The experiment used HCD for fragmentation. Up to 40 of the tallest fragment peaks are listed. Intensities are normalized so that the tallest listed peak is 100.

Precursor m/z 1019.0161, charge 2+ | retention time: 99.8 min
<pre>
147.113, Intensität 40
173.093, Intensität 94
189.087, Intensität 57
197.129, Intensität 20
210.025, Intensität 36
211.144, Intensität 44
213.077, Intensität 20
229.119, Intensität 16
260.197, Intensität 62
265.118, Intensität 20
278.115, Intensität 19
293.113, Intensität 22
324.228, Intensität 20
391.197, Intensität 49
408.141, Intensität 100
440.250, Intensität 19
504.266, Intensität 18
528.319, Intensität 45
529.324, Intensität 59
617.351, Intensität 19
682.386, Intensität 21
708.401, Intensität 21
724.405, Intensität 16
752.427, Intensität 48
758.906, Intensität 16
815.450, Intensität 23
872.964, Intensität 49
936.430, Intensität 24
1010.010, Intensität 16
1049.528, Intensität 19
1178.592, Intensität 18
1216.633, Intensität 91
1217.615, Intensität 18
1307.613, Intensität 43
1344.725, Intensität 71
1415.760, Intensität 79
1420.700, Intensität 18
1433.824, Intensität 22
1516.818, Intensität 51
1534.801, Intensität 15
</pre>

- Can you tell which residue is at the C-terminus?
  Lysine, symbol K.

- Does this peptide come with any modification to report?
  The answer is no.

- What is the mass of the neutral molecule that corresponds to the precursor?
  2036.018 Da. Working: subtract the proton mass 1.00728 from the m/z, then multiply by 2.

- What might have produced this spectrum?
  YEDLTAKDIEEIIDELK
ID confidence: very high, 99%
Could also be: none in contention

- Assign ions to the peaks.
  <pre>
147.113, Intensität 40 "y1"
173.093, Intensität 94 "int. TA"
189.087, Intensität 57 "n/a"
197.129, Intensität 20 "n/a"
210.025, Intensität 36 "n/a"
211.144, Intensität 44 "n/a"
213.077, Intensität 20 "n/a"
229.119, Intensität 16 "int. DL"
260.197, Intensität 62 "y2"
265.118, Intensität 20 "a2"
278.115, Intensität 19 "n/a"
293.113, Intensität 22 "b2"
324.228, Intensität 20 "n/a"
391.197, Intensität 49 "n/a"
408.141, Intensität 100 "b3"
440.250, Intensität 19 "n/a"
504.266, Intensität 18 "y4"
528.319, Intensität 45 "n/a"
529.324, Intensität 59 "n/a"
617.351, Intensität 19 "y5"
682.386, Intensität 21 "n/a"
708.401, Intensität 21 "n/a"
724.405, Intensität 16 "n/a"
752.427, Intensität 48 "n/a"
758.906, Intensität 16 "y13^2+"
815.450, Intensität 23 "y14^2+"
872.964, Intensität 49 "y15^2+"
936.430, Intensität 24 "b8"
1010.010, Intensität 16 "precursor-H2O^2+"
1049.528, Intensität 19 "n/a"
1178.592, Intensität 18 "n/a"
1216.633, Intensität 91 "y10"
1217.615, Intensität 18 "n/a"
1307.613, Intensität 43 "b11"
1344.725, Intensität 71 "y11"
1415.760, Intensität 79 "y12"
1420.700, Intensität 18 "n/a"
1433.824, Intensität 22 "n/a"
1516.818, Intensität 51 "y13"
1534.801, Intensität 15 "n/a"
</pre>

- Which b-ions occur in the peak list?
  b2, b3, b8 and b11.

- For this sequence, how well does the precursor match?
  Error -1.2 ppm vs. calculated m/z 1019.0173.

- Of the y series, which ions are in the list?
  y1, y2, y4, y5, y10, y11, y12, y13, y14 and y15.